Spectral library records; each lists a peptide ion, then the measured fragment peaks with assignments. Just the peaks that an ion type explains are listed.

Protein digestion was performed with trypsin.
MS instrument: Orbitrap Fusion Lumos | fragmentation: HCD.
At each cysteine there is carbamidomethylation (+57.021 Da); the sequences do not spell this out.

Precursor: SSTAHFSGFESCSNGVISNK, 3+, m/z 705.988
348.188 [100] (y3)
818.438 [77] (y8)
129.103 [73] (y1-H2O)
461.273 [69] (y4)
120.081 [68] (immonium F)
922.407 [68] (b9)
1051.445 [53] (b10)
775.339 [50] (b8)
617.362 [42] (y6)
484.215 [41] (b5)
1065.500 [39] (y10)
912.404 [38] (y17-NH3 2+)
631.286 [36] (b6)
731.403 [34] (y7)
133.043 [34] (immonium C(cam))
894.407 [33] (a9)
147.113 [32] (y1)
978.468 [32] (y9)
261.156 [30] (y2)
1120.464 [25] (b11-H2O)
718.319 [23] (b7)
1138.480 [19] (b11)
173.129 [18] (IS-CO internal)
201.124 [17] (IS internal)
248.071 [16] (SC internal)
130.087 [16] (y1-NH3)
147.077 [15] (a2)
244.130 [15] (y2-NH3)
757.327 [15] (b8-H2O)
456.222 [14] (a5)
801.414 [14] (y8-NH3)
202.082 [14] (SN internal)
157.061 [13] (b2-H2O)
1048.477 [12] (y10-NH3)
How sure: high

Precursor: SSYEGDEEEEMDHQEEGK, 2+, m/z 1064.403
136.076 [100] (immonium Y)
320.124 [34] (b3-H2O)
727.339 [30] (y6)
842.369 [22] (y7)
1661.620 [19] (y14)
1360.535 [18] (y11)
973.408 [16] (y8)
590.280 [15] (y5)
129.102 [15] (y1-H2O)
1232.500 [13] (y10 isotope)
462.221 [13] (y4)
338.134 [12] (b3)
1102.453 [12] (y9)
204.135 [11] (y2)
1231.492 [11] (y10)
315.168 [11] (y3-H2O)
465.164 [10] (YEGD internal)
955.398 [10] (y8-H2O)
186.123 [9] (y2-H2O)
How sure: fairly high

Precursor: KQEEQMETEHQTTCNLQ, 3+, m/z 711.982
147.077 [100] (y1)
130.050 [73] (y1-NH3)
937.886 [39] (b15 2+)
1270.527 [22] (b10)
792.345 [20] (b13-NH3 2+)
700.306 [19] (b11 2+ isotope)
699.806 [18] (b11 2+)
260.162 [18] (y2)
791.847 [18] (b13-H2O 2+)
1133.494 [16] (b9)
643.308 [16] (b5)
258.110 [14] (QE internal)
800.856 [14] (b13 2+)
880.867 [13] (b14 2+)
275.082 [11] (CN internal)
133.044 [11] (immonium C(cam))
750.322 [11] (b12 2+)
240.135 [10] (b2-NH3)
515.247 [9] (b4)
774.336 [9] (b6)
1004.448 [9] (b8)
741.325 [9] (b12-H2O 2+)
903.391 [9] (b7)
239.151 [9] (b2-H2O)
259.094 [9] (EE internal)
129.066 [8] (y1-H2O)
635.775 [8] (b10 2+)
241.083 [7] (EE-H2O internal)
How sure: high

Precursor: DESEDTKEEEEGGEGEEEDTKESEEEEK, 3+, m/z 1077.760
217.082 [100] (a2)
129.103 [96] (y1-H2O)
879.359 [83] (y7)
245.077 [81] (b2)
750.316 [73] (y6)
1108.503 [58] (y9)
332.109 [54] (b3)
258.145 [48] (y2-H2O)
276.156 [47] (y2)
1223.530 [43] (y10)
1007.455 [41] (y8)
147.113 [40] (y1)
861.349 [36] (y7-H2O)
1352.573 [35] (y11)
387.188 [33] (y3-H2O)
259.093 [31] (EE internal)
934.366 [31] (b8)
187.072 [30] (EG internal)
230.150 [29] (TK internal)
534.241 [29] (y4)
314.099 [28] (b3-H2O)
732.307 [27] (y6-H2O)
241.082 [27] (EE-H2O internal)
130.087 [27] (y1-NH3)
1481.615 [27] (y12)
1667.679 [25] (y14)
834.345 [25] (y14 2+)
1063.408 [24] (b9)
1192.452 [24] (b10)
443.142 [22] (b4-H2O)
677.228 [22] (b6)
554.755 [22] (y9 2+)
405.199 [19] (y3)
1321.495 [19] (b11)
516.231 [19] (y4-H2O)
244.093 [17] (EGG internal)
955.886 [17] (y17 2+)
663.284 [17] (y5)
603.264 [17] (y10-H2O 2+)
916.355 [16] (b8-H2O)
433.157 [16] (SEDT internal)
388.135 [16] (EEE internal)
1072.086 [16] (parent-NH3 3+)
576.179 [15] (b5)
741.311 [15] (y12 2+)
645.276 [15] (y5-H2O)
918.368 [13] (y16-H2O 2+)
316.115 [13] (EEG internal)
370.125 [13] (EEE-H2O internal)
659.216 [12] (b6-H2O)
1463.605 [12] (y12-H2O)
How sure: high